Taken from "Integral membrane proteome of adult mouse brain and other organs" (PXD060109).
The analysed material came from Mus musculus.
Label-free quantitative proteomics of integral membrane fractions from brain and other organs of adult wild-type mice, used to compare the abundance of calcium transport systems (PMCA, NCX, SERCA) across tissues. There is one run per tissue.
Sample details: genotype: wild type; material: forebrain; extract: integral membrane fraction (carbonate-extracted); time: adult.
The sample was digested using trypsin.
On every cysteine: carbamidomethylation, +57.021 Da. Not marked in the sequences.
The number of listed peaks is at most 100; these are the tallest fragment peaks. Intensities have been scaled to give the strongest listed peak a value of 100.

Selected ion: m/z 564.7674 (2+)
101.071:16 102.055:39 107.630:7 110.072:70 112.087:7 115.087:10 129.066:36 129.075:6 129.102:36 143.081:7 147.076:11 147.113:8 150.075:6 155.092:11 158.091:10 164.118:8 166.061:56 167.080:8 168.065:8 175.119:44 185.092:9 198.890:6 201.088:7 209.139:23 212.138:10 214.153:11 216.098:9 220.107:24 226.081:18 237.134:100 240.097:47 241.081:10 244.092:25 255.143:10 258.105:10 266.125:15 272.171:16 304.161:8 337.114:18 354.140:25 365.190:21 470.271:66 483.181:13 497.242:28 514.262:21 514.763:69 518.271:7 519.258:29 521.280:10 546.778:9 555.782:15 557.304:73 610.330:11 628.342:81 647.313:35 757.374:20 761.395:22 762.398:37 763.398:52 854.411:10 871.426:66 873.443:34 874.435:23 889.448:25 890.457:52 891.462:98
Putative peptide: EQNEASPTPR
Certainty: 0.99
Mods: none
Molecular formula: C45H73N15O19
Precursor mass error: -0.4 ppm
Explained intensity: 33%
Cleavages seen: 7 of 9
Source protein: Tubulointerstitial nephritis antigen-like (Tinagl1, Q99JR5)
Species: Mus musculus
Neutral mass: 1127.520 Da
Stretches of unproven order: E1-Q2, P7-T8
Identified fragments: 101.07 (Imm-Q) | 102.06 (a(1)) | 112.09 (Imm-R-NH3) | 158.09 (y(1)-NH3) | 175.12 (y(1)) | 240.10 (b(2)-H2O) | 241.08 (b(2)-NH3) | 255.14 (y(2)-NH3) | 258.11 (b(2)) | 272.17 (y(2)) | 354.14 (b(3)-H2O) | 470.27 (y(4)) | 483.18 (b(4)-H2O) | 557.30 (y(5)) | 610.33 (y(6)-H2O) | 628.34 (y(6)) | 757.37 (y(7)) | 854.41 (y(8)-NH3) | 871.43 (y(8))